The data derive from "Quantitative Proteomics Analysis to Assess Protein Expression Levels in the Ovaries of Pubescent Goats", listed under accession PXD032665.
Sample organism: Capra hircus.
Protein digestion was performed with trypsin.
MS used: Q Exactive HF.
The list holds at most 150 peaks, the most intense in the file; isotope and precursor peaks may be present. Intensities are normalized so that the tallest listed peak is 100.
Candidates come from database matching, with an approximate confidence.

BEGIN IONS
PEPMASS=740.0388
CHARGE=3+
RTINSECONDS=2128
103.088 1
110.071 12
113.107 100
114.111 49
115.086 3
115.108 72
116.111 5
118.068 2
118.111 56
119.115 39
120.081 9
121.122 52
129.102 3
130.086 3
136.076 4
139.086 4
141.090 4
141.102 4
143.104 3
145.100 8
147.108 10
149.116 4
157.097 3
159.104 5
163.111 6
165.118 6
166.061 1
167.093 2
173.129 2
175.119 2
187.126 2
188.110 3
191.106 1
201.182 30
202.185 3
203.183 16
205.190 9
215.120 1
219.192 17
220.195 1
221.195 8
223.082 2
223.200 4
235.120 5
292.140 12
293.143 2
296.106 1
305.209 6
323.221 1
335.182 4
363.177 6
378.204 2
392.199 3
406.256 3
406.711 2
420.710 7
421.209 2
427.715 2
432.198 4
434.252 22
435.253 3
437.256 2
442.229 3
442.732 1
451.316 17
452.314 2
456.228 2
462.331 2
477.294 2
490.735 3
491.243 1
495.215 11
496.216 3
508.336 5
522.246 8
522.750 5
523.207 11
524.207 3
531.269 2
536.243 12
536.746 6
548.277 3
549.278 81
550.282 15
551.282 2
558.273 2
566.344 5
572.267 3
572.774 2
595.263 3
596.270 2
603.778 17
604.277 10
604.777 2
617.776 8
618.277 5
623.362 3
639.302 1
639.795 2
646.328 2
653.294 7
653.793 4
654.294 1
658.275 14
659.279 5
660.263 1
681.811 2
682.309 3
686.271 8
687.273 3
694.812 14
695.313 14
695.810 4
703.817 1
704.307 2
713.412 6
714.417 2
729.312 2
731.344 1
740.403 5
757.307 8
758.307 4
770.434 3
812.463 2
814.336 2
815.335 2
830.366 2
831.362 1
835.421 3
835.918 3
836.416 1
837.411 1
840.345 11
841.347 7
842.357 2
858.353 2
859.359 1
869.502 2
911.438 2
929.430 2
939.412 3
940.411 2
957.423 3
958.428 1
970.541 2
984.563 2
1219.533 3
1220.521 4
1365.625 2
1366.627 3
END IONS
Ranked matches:
* (itraq8)-EDPH(cam)AC(cam)YATVFDK(itraq8) (75%)
Observed mass: 2217.095 Da
Identified fragments:
* 110.071 = imm(H)
* 113.107 = reporter
* 114.111 = reporter
* 115.108 = reporter
* 116.111 = reporter
* 118.111 = reporter
* 119.115 = reporter
* 121.122 = reporter
* 136.076 = imm(Y)
* 363.177 = internal PH(cam)A
* 406.256 = a1
* 420.710 = b4²⁺
* 421.209 = b4²⁺ 13C
* 434.252 = b1
* 435.253 = b1 13C
* 451.316 = y1
* 456.228 = b5²⁺
* 523.207 = internal PH(cam)AC(cam)
* 524.207 = internal PH(cam)AC(cam) 13C
* 531.269 = b2-H2O
* 536.243 = b6²⁺
* 536.746 = b6²⁺ 13C
* 549.278 = b2
* 550.282 = b2 13C
* 551.282 = b2 13C2
* 566.344 = y2
* 617.776 = b7²⁺
* 618.277 = b7²⁺ 13C
* 646.328 = b3
* 653.294 = b8²⁺
* 653.793 = b8²⁺ 13C
* 654.294 = b8²⁺ 13C2
* 686.271 = internal PH(cam)AC(cam)Y
* 687.273 = internal PH(cam)AC(cam)Y 13C
* 694.812 = b9-H2O²⁺
* 695.313 = b9-H2O²⁺ 13C
* 695.810 = b9-H2O²⁺ 13C2
* 703.817 = b9²⁺
* 713.412 = y3
* 714.417 = y3 13C
* 757.307 = internal PH(cam)AC(cam)YA
* 758.307 = internal PH(cam)AC(cam)YA 13C
* 835.421 = y11²⁺
* 835.918 = y11²⁺ 13C
* 836.416 = y11²⁺ 13C2
* 984.563 = y6